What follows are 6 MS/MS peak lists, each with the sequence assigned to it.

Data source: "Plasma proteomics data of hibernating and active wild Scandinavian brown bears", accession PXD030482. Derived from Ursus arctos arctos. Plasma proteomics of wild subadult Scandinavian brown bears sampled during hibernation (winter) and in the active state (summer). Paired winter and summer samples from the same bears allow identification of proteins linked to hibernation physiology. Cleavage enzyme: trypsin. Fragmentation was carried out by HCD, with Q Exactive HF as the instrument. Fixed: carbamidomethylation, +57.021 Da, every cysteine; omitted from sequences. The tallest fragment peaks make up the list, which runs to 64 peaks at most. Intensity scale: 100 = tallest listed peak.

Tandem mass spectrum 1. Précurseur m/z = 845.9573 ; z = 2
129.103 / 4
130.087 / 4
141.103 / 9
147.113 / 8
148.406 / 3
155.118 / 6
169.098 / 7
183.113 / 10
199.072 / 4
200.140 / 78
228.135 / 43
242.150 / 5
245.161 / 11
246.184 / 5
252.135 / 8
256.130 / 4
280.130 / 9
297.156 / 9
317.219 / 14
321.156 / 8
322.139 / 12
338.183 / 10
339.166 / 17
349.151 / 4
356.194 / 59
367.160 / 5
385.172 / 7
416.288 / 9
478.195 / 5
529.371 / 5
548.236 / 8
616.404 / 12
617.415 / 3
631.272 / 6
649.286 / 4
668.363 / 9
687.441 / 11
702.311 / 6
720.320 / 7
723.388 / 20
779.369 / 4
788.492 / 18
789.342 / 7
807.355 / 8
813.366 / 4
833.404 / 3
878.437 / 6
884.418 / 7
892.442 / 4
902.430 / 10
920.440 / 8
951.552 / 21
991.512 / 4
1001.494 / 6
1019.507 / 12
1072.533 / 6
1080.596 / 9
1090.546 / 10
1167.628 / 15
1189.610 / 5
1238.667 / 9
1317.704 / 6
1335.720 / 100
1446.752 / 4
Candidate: NLQPASEYTASLVAVK
Confidence: 99%
Mods: none
Molecular formula: C75H123N19O25
Monoisotopic mass: 1689.8938 Da
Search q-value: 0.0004
Order taken from the database: N1-L2
Peak identities: y1-H2O 129.103, y1-NH3 130.087, int. PA-CO 141.103, y1 147.113, int. PA 169.098, a2 200.140, b2 228.135, int. LQ 242.150, y2 246.184, int. PAS 256.130, int. QPA 297.156, y3 317.219, b3-H2O 338.183, b3-NH3 339.166, b3 356.194, int. PASE 385.172, y4 416.288, y5 529.371, int. PASEY 548.236, y6 616.404, int. PASEYT 649.286, y13 2+ 668.363, y7 687.441, y14-H2O 2+ 723.388, y8 788.492, y9 951.552, y10 1080.596, y11 1167.628, y12 1238.667, y13-H2O 1317.704, y13 1335.720, y14-NH3 1446.752

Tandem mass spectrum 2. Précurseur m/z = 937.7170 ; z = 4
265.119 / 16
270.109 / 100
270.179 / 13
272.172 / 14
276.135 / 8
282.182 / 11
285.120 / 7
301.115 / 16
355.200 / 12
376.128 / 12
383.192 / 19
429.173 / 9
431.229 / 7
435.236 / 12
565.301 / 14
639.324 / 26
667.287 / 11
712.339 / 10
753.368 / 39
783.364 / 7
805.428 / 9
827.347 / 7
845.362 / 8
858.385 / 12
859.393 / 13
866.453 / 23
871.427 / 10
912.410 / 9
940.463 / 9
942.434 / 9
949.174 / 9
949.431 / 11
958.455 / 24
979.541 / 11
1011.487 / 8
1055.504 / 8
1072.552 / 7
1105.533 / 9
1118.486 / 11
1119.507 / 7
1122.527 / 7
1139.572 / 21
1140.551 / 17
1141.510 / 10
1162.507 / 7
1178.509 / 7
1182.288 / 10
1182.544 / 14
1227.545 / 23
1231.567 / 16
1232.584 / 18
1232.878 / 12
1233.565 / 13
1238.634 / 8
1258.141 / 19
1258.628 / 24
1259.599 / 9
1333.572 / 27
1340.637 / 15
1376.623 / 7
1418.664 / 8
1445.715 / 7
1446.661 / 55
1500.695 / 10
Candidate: NDAQPSVFVFQPSPDQLHTGSASVVCLLNGFYPR
Confidence: 90%
Mods: only the fixed ones
Molecular formula: C168H251N45O51S
Monoisotopic mass: 3746.8151 Da
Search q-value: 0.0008
Order taken from the database: N1-A3, P5-F8, P12-V24, G30-F31, P33-R34
Peak identities: y2 272.172, b3 301.115, b4 429.173, int. PSVF 431.229, y3 435.236, y5 639.324, y6 753.368, b8 859.393, y7 866.453, b9-H2O 940.463, b9 958.455, y8 979.541, b10 1105.533, y9-NH3 1122.527, y9 1139.572, y10 1238.634, y23 2+ 1258.141, b26-NH3 2+ 1376.623

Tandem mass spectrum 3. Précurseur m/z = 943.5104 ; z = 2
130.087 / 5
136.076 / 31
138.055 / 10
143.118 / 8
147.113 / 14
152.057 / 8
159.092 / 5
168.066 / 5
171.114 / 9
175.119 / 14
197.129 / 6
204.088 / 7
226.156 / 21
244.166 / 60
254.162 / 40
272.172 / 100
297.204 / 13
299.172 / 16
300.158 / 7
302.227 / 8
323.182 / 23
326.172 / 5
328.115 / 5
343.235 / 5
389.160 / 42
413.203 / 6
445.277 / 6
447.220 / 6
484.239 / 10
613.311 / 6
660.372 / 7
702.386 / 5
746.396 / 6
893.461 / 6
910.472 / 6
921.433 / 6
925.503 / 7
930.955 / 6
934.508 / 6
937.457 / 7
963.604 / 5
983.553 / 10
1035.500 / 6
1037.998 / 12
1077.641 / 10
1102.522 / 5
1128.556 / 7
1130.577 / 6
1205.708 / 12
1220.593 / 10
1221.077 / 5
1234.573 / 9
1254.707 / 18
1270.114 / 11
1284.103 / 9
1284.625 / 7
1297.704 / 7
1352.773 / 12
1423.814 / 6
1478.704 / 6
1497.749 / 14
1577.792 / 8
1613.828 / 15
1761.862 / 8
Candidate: LGEYAFQNALLVRYTK
Confidence: 99%
Mods: none
Molecular formula: C88H136N22O24
Monoisotopic mass: 1885.0098 Da
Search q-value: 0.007
Order taken from the database: L1-G2, A9-T15
Peak identities: y1-NH3 130.087, imm Y 136.076, a2 143.118, y1 147.113, b2 171.114, b3 300.158, prec-H2O 2+ 934.508, y8 963.604, y9 1077.641, y10 1205.708, y11 1352.773, y12 1423.814

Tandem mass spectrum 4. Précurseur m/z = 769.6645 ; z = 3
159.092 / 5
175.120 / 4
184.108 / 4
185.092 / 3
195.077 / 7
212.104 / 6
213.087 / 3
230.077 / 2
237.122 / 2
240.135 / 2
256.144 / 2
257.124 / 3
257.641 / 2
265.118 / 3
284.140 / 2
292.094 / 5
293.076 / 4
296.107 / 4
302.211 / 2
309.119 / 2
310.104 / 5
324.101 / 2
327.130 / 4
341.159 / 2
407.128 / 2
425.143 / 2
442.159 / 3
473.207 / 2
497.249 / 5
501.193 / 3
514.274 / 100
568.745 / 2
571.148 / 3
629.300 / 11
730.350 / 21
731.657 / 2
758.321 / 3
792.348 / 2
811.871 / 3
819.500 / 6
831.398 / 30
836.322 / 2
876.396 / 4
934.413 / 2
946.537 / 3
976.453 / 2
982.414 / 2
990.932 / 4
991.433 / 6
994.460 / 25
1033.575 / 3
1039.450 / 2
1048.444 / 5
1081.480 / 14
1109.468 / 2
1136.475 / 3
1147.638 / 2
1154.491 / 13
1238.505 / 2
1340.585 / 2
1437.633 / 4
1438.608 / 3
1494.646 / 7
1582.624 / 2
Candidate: NPDNDEKGPWCYTTDPNQR
Confidence: 99%
Mods: only the fixed ones
Molecular formula: C96H139N29O36S
Monoisotopic mass: 2305.9658 Da
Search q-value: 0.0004
Order taken from the database: N1-P2, N4-D5, P9-W10, P16-Q18
Peak identities: imm W 159.092, y1 175.120, a2 184.108, int. PD-CO 185.092, b2-NH3 195.077, b2 212.104, int. PD 213.087, int. DN 230.077, int. YT-CO 237.122, int. PW-CO 256.144, y4 2+ 257.641, int. YT 265.118, int. PW 284.140, int. CY-CO 296.107, b3-H2O 309.119, b3-NH3 310.104, int. CY 324.101, b3 327.130, int. GPW 341.159, int. PDND 442.159, y4-NH3 497.249, int. GPWC 501.193, y4 514.274, y5 629.300, y6 730.350, y13 2+ 811.871, y7 831.398, y14 2+ 876.396, y8-H2O 976.453, y16-NH3 2+ 982.414, y16 2+ 990.932, y16 2+ M+1 991.433, y8 994.460, y17 2+ 1048.444, b10-NH3 1136.475, y9 1154.491, y11 1437.633, y12 1494.646

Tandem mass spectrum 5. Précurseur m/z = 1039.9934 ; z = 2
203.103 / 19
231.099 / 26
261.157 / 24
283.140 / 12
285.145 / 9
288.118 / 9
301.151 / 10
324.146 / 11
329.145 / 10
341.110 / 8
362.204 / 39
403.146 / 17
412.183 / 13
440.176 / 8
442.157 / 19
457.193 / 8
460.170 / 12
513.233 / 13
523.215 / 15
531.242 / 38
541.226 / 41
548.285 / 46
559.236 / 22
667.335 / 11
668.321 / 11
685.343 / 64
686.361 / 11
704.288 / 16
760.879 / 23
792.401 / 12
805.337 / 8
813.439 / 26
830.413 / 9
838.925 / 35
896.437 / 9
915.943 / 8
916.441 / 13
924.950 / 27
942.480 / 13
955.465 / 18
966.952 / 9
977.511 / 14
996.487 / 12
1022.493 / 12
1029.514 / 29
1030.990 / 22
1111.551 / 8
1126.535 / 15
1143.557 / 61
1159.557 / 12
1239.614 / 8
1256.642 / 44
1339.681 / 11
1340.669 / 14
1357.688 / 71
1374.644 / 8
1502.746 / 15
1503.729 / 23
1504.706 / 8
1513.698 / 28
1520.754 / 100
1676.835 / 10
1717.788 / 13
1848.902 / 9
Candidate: TEGDGVYTLNSEKHWTNK
Confidence: 99%
Mods: none
Molecular formula: C90H135N25O32
Monoisotopic mass: 2077.9705 Da
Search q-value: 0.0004
Order taken from the database: T1-E2, N17-K18
Peak identities: a2 203.103, b2 231.099, y2 261.157, b3 288.118, int. HW 324.146, int. GDGV 329.145, y3 362.204, b4 403.146, b5-H2O 442.157, b5 460.170, a6 531.242, b6-H2O 541.226, y4 548.285, b6 559.236, y5-H2O 667.335, y5-NH3 668.321, y5 685.343, b7-H2O 704.288, y12 2+ 760.879, b8-H2O 805.337, y6 813.439, y14-NH3 2+ 830.413, y14 2+ 838.925, y15 2+ 896.437, y16-H2O 2+ 915.943, y16-NH3 2+ 916.441, y16 2+ 924.950, y7 942.480, y8 1029.514, prec-H2O 2+ 1030.990, y9-NH3 1126.535, y9 1143.557, y10-NH3 1239.614, y10 1256.642, y11-H2O 1339.681, y11-NH3 1340.669, y11 1357.688, y12-H2O 1502.746, y12-NH3 1503.729, b14-H2O 1513.698, y12 1520.754, y14 1676.835, b15 1717.788, y16 1848.902

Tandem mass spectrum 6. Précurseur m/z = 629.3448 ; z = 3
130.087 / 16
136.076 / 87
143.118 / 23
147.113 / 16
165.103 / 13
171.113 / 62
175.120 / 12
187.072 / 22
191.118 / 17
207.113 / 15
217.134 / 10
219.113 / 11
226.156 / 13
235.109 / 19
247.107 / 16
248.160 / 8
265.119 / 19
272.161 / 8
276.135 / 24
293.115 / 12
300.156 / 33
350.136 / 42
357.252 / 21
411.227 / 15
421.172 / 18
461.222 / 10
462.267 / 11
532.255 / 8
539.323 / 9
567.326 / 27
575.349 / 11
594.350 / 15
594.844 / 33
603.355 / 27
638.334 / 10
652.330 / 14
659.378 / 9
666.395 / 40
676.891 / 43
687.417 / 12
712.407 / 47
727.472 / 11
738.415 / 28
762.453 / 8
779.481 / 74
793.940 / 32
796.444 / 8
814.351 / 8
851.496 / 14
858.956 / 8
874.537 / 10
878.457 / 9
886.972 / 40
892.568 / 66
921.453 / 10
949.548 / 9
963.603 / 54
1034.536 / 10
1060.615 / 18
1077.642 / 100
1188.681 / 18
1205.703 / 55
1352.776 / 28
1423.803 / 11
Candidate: LGEYAFQNALLVRYTK
Confidence: 99%
Mods: none
Molecular formula: C88H136N22O24
Monoisotopic mass: 1885.0098 Da
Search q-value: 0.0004
Order taken from the database: none
Peak identities: y1-NH3 130.087, imm Y 136.076, a2 143.118, y1 147.113, b2 171.113, int. GE 187.072, int. AF-CO 191.118, int. YA-CO 207.113, int. AF 219.113, int. YA 235.109, int. YT-H2O 247.107, y2 248.160, int. YT 265.119, a3 272.161, int. FQ 276.135, int. EY 293.115, b3 300.156, int. GEY 350.136, y3 411.227, int. GEYA 421.172, y9 2+ 539.323, y4 567.326, y10-H2O 2+ 594.350, y10-NH3 2+ 594.844, y10 2+ 603.355, y5 666.395, y11 2+ 676.891, y12 2+ 712.407, b13 2+ 738.415, y6-NH3 762.453, y6 779.481, y13 2+ 793.940, y15-NH3 2+ 878.457, y15 2+ 886.972, y7 892.568, y8 963.603, y9-NH3 1060.615, y9 1077.642, y10-NH3 1188.681, y10 1205.703, y11 1352.776, y12 1423.803